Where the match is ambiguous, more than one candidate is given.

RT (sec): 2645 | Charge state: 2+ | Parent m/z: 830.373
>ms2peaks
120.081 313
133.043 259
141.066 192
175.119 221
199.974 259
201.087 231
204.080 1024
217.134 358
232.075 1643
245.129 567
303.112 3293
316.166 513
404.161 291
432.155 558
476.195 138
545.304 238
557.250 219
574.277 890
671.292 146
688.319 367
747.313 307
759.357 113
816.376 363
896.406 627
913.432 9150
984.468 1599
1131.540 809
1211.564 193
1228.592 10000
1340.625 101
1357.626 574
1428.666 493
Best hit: C(+57.02)AAEPFAPGANPMNGR
Reliability: 99%
Modified residues: carbamidomethylation on C1
Chemical formula: C69H106N22O22S2
Calculated monoisotopic mass: 1658.7293 Da
Explained intensity: 97%
Source protein: Formate acetyltransferase (pflB, A0AAE6IX37)
Stretches of unproven order: C1-A2, P12-G15
Fragment ions: 175.12 -> y1 | 574.28 -> y5 | 688.32 -> y6 | 759.36 -> y7 | 816.38 -> y8 | 913.43 -> y9 | 984.47 -> y10 | 1131.54 -> y11 | 1228.59 -> y12 | 1357.63 -> y13 | 1428.67 -> y14 | 232.08 -> b2 | 303.11 -> b3 | 432.16 -> b4 | 747.31 -> b7 | 557.25 -> y5-NH3 | 671.29 -> y6-NH3 | 896.41 -> y9-NH3 | 1211.56 -> y12-NH3 | 133.04 -> a1 | 204.08 -> a2 | 404.16 -> a4 | 201.09 -> int AE | 217.13 -> int PF-CO | 245.13 -> int PF | 316.17 -> int PFA | 120.08 -> imm(F)

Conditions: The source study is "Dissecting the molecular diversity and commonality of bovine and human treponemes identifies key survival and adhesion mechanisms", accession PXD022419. Sample conditions: organism: Treponema phagedenis; material: cell pellet. Enzyme: trypsin. Measurements were performed with Q Exactive as the instrument.